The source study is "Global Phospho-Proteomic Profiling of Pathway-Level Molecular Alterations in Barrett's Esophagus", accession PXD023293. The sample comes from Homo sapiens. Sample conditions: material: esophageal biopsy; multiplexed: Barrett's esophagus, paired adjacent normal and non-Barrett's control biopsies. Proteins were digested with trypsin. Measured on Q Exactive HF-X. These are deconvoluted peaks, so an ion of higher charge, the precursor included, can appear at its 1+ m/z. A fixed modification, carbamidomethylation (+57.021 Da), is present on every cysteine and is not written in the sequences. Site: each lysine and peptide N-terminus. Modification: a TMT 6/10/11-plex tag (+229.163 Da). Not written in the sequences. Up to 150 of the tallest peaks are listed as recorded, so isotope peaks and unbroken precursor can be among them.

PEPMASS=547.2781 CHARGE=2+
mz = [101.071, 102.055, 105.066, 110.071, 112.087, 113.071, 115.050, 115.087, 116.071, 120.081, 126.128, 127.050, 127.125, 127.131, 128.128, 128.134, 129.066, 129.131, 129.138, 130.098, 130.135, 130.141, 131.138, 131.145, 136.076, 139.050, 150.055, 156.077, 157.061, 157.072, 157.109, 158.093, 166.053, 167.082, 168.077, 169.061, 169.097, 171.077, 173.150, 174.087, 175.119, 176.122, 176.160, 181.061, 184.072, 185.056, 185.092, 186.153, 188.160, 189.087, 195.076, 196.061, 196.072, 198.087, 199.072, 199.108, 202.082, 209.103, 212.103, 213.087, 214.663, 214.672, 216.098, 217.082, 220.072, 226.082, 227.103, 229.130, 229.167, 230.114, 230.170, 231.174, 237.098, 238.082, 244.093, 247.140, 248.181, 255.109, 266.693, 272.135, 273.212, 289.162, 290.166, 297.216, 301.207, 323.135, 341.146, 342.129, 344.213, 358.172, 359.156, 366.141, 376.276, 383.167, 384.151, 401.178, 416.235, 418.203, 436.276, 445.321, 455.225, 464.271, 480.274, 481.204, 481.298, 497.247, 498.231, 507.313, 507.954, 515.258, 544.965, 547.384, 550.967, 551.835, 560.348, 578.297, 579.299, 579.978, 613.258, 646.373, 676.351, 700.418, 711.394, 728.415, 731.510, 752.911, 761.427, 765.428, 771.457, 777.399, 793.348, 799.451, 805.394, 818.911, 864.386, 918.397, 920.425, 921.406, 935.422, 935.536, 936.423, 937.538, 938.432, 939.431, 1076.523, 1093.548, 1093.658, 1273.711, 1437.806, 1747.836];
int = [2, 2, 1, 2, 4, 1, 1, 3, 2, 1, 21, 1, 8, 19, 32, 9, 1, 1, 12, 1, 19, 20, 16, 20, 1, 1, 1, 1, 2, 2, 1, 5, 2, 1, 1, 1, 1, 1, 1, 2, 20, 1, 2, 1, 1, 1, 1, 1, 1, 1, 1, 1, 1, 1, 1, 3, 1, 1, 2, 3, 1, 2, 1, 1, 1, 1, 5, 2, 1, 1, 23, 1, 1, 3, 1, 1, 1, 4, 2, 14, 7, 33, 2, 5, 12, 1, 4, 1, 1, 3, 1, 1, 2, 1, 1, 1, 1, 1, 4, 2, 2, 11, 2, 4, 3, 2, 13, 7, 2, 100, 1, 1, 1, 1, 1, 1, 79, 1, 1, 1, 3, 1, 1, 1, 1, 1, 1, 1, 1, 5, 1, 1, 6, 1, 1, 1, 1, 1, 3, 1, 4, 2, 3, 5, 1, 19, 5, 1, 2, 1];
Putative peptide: AYDPENR (0.99)
Mods: only the fixed ones | Elemental formula: C44[13C]4H73N12[15N]O16 | Error: +1.3 ppm | Intensity explained: 80% | Neutral mass: 1092.542 Da | Order not shown by the fragments: none
Annotation:
imm. E: 102.055
imm. R-NH3: 112.087
reporter ion: 126.128
reporter ion: 127.125
reporter ion: 127.131
reporter ion: 128.128
reporter ion: 128.134
reporter ion: 129.131
reporter ion: 129.138
reporter ion: 130.135
reporter ion: 130.141
reporter ion: 131.138
reporter ion: 131.145
imm. Y: 136.076
y1-H2O: 157.109
y1-NH3: 158.093
y1: 175.119
y1 iso1: 176.122
internal-DP-CO: 185.092
internal-PE-CO: 199.108
internal-DP: 213.087
internal-EN-CO: 216.098
internal-EN-H2O: 226.082
internal-PE: 227.103
intact tag: 230.170
intact tag iso1: 231.174
internal-EN: 244.093
y2-NH3: 272.135
a1: 273.212
y2: 289.162
y2 iso1: 290.166
b1: 301.207
internal-PEN-H2O: 323.135
internal-PEN: 341.146
internal-DPE: 342.129
y3-NH3: 401.178
y3: 418.203
a2: 436.276
b2: 464.271
y4-H2O: 497.247
y4-NH3: 498.231
y4: 515.258
b3: 579.299
y5-NH3: 613.258
b4: 676.351
a5: 777.399
y6: 793.348
b5: 805.394
precursor: 1093.548